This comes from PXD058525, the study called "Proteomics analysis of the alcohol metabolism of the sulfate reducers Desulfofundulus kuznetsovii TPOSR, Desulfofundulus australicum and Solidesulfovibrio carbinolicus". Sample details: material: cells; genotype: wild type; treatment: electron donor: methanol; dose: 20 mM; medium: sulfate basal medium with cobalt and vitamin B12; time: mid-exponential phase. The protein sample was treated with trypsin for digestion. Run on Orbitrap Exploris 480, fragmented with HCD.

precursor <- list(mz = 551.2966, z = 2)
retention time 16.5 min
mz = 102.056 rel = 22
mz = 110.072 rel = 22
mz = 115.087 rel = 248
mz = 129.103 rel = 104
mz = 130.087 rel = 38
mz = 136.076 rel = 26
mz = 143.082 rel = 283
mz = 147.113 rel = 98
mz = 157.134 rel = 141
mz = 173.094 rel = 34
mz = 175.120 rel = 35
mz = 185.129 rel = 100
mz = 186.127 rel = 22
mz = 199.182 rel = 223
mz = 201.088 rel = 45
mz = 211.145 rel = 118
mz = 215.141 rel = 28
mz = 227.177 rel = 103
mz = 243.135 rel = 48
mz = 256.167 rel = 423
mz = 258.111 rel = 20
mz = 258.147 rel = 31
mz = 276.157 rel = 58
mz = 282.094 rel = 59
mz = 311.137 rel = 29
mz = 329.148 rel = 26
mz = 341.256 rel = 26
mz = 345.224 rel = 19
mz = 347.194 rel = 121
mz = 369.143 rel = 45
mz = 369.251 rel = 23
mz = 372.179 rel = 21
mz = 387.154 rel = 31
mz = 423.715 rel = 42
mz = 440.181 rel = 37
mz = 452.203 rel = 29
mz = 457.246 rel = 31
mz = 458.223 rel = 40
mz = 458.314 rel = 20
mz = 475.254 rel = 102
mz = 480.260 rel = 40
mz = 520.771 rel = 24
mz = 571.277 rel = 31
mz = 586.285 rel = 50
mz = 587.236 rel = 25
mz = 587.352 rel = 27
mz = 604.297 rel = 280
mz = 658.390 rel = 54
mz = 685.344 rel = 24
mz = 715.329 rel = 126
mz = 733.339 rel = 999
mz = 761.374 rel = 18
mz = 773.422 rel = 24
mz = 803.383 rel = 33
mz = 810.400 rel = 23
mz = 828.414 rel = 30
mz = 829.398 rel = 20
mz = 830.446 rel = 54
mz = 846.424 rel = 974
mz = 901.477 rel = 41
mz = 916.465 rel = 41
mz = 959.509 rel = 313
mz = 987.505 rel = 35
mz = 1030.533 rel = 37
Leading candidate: AALLEEQAEK, near certain, 99%
PTMs: none
Bonds covered: 8 of 9
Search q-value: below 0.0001
Order not shown by the fragments: none
Labelled peaks:
ion	m/z
y1	147.113
y2	276.157
y3	347.194
y4	475.254
y5	604.297
y6	733.339
y7	846.424
y7++	423.715
y8	959.509
y8++	480.260
b2	143.082
b3	256.167
b4	369.251
y1-H2O	129.103
y1-NH3	130.087
y2-H2O	258.147
y4-H2O	457.246
y4-NH3	458.223
y5-H2O	586.285
y6-H2O	715.329
y7-H2O	828.414
y7-NH3	829.398
a2	115.087
a4	341.256
internal AL-CO	157.134
internal AL	185.129
internal LL-CO	199.182
internal LE-CO	215.141
internal LL	227.177
internal LE	243.135
internal EQ	258.111
internal EEQ-H2O	369.143
internal LEE	372.179
internal EEQ	387.154
immonium E	102.056
Probable co-eluting peptide: EAAGDAELAVR [z=2] - y1 175.120, b2 201.088, b4 329.148, y3 345.224, y4 458.314, y5 587.352, y6 658.390, y7 773.422, y8 830.446, y9 901.477